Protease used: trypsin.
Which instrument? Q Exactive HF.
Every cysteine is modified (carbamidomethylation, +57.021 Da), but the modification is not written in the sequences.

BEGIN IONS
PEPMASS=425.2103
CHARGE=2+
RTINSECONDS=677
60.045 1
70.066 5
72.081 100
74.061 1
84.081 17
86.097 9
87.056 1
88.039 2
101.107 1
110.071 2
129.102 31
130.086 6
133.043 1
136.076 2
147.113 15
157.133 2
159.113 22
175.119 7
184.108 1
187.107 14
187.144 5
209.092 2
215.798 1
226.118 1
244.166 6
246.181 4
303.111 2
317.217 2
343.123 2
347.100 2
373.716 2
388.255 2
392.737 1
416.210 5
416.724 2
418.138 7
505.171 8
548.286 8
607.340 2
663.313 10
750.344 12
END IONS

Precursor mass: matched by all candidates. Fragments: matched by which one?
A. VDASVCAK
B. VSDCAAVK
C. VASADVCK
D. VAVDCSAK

VSDCAAVK, choice B.

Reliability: confident
Fragment assignments: imm(S) at 60.045 | imm(V) at 72.081 | imm(K-NH3) at 84.081 | imm(D) at 88.039 | imm(K) at 101.107 | y1-H2O at 129.102 | y1-NH3 at 130.086 | imm(C(cam)) at 133.043 | y1 at 147.113 | a2 at 159.113 | b2 at 187.107 | y2 at 246.181 | internal-CAA at 303.111 | y3 at 317.217 | internal-DCA at 347.100 | y4 at 388.255 | internal-DCAA at 418.138 | y5 at 548.286 | y6 at 663.313 | y7 at 750.344